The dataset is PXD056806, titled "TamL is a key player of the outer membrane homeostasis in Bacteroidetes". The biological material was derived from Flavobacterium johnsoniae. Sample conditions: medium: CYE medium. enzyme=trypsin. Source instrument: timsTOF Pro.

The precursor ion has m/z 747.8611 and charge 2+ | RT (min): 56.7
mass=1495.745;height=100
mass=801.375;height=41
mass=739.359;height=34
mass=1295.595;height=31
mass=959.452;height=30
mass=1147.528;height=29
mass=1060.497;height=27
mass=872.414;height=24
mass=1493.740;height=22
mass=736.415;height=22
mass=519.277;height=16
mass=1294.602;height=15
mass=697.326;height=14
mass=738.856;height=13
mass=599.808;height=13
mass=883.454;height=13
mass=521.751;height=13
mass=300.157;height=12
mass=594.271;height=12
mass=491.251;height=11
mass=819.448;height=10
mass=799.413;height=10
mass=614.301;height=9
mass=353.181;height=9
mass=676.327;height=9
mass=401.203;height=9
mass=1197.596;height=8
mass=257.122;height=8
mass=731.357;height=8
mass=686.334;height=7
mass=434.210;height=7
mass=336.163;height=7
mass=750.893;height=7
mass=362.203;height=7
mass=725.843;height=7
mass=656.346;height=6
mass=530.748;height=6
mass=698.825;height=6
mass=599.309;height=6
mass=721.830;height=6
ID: VTFSTSAYFENTK - confident
PTMs: none; Calculated mass: 1493.7038 Da; Error: +2.6 ppm; Share of listed intensity explained: 40%; Cleavages seen: 8 of 12; From protein: Outer membrane receptor for ferrienterochelin and colicins (SAMN05444388_102341, A0A1M5J1B1); Residues: 595-607; Taxon: Flavobacterium johnsoniae; Precursor neutral mass: 1493.708 Da
Assigned peaks:
mz,ion
362.203,y3+
491.251,y4+
521.751,y9-H2O++
530.748,y9++
676.327,b7-H2O+
738.856,parent-H2O++
739.359,parent-NH3++
801.375,y6+
872.414,y7+
959.452,y8+
1060.497,y9+
1147.528,y10+
1294.602,y11+